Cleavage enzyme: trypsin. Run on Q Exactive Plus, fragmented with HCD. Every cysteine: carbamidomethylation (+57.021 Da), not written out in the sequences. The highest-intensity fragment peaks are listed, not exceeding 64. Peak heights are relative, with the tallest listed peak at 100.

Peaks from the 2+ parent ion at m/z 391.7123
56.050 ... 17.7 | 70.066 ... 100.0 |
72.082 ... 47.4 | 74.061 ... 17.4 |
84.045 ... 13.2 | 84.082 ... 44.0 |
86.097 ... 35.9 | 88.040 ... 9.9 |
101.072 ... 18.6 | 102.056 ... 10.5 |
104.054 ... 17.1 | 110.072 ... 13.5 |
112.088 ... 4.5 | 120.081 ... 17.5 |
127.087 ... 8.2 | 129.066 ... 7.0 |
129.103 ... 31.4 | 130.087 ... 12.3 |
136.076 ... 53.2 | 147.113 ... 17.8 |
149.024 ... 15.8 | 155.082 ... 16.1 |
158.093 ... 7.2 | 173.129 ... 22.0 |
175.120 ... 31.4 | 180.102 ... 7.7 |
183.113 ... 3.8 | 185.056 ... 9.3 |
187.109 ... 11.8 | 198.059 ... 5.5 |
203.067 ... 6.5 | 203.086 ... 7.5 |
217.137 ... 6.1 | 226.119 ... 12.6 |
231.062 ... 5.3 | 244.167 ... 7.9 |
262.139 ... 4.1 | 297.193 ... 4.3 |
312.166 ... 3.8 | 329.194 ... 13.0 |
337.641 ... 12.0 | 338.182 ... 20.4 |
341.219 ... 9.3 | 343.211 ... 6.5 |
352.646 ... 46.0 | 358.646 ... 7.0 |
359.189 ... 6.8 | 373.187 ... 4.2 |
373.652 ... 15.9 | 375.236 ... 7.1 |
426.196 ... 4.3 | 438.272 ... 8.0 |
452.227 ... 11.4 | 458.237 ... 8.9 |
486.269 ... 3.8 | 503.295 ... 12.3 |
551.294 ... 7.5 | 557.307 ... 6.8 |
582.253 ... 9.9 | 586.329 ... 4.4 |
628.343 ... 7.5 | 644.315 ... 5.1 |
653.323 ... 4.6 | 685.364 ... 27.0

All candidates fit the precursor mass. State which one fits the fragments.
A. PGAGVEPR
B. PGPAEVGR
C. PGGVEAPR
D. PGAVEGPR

Choice D (PGAVEGPR).

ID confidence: confident, 99%
Fragment matches:
175.12 y(1)
329.19 y(3)
458.24 y(4)
557.31 y(5)
628.34 y(6)
685.36 y(7)
155.08 b(2)
226.12 b(3)
158.09 y(1)-NH3
312.17 y(3)-NH3
127.09 a(2)
70.07 imm P
72.08 imm V
84.05 imm E-H2O
102.06 imm E
112.09 imm R-NH3